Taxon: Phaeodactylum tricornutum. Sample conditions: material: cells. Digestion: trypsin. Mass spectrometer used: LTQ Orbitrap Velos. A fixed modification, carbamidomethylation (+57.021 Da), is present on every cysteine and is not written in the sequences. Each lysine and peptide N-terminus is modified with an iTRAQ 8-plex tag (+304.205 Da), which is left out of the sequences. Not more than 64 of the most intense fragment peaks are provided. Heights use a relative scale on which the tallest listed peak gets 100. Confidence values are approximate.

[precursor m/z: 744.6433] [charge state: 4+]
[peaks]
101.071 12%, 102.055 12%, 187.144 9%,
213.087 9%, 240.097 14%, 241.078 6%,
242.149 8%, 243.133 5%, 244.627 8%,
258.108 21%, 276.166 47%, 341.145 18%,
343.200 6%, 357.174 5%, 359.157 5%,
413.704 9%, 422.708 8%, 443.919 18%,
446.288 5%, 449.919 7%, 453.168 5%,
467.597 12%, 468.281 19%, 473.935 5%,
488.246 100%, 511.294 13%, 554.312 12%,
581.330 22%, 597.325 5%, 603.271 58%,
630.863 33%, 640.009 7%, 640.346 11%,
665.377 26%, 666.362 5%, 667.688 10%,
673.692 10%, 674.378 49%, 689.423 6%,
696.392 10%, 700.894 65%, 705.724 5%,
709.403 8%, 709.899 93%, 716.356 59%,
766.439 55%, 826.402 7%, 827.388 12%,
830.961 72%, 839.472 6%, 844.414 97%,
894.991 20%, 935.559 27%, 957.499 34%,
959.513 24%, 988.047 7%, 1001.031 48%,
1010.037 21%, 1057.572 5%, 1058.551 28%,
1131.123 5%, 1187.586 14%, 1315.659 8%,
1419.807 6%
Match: RLDFVPEVSALEQETIQIDPDTR
Confidence: very strong
Calculated monoisotopic mass: 2974.5554 Da
Cleavages seen: 16 of 22
Protein: 40S ribosomal protein S17 (PTTT1_LOCUS51607, A0A8J9X8E5)
Organism: Phaeodactylum tricornutum
Observed mass: 2974.544 Da
Order not shown by the fragments: R1-D3, F4-V5, P6-E7, P20-D21, T22-R23
What each peak is:
488.246	y4
844.414	y7
709.899	b10^2+
830.961	b12^2+
700.894	b10-H2O^2+
716.356	y6
603.271	y5
766.439	b11^2+
674.378	b9^2+
1001.031	b15-H2O^2+
276.166	y2
957.499	y8
630.863	b8^2+
1058.551	y9
935.559	b5
665.377	b9-H2O^2+
959.513	b14^2+
581.330	b7^2+
1010.037	b15^2+
258.108	internal EQ
894.991	b13^2+
468.281	b5^2+
341.145	internal QET-H2O
240.097	internal EQ-H2O
1187.586	y10
827.388	y7-NH3
102.055	E immonium
101.071	Q immonium
413.704	y7-H2O^2+
213.087	internal DP
244.627	y4^2+
242.149	internal IQ
422.708	y7^2+
826.402	y7-H2O
689.423	b3
597.325	internal PEVSAL
243.133	internal LE
359.157	internal QET
357.174	internal QID
1057.572	b16-H2O^2+